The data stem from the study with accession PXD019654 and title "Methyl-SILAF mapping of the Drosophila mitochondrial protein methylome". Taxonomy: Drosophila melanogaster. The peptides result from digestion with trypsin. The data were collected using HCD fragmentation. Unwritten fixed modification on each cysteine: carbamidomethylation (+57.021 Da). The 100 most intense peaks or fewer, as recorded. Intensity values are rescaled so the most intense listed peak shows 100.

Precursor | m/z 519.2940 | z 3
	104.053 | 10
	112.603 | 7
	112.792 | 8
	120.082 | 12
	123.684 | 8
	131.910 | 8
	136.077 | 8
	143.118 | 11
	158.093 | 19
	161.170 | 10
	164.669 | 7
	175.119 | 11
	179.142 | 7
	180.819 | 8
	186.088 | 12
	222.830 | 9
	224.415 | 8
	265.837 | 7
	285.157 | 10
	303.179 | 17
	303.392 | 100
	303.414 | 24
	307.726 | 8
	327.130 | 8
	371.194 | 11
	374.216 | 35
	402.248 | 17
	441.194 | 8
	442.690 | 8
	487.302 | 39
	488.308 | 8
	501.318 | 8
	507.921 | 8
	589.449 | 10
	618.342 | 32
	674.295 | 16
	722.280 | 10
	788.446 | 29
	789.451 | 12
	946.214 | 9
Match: NAVADLAIGLMIAAGR
Confidence: 0.99
Mods: none
Monoisotopic mass: 1554.8552 Da
Cleavages seen: 8 of 15
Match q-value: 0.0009
Taxon: Drosophila melanogaster
Peaks accounted for: Imm-M = 104.053; a2 = 158.093; y1 = 175.119; b2 = 186.088; b3 = 285.157; y3 = 303.179; internal ADLA = 371.194; y4 = 374.216; y5 = 487.302; y5 13C = 488.308; y6 = 618.342; y8 = 788.446; y8 13C = 789.451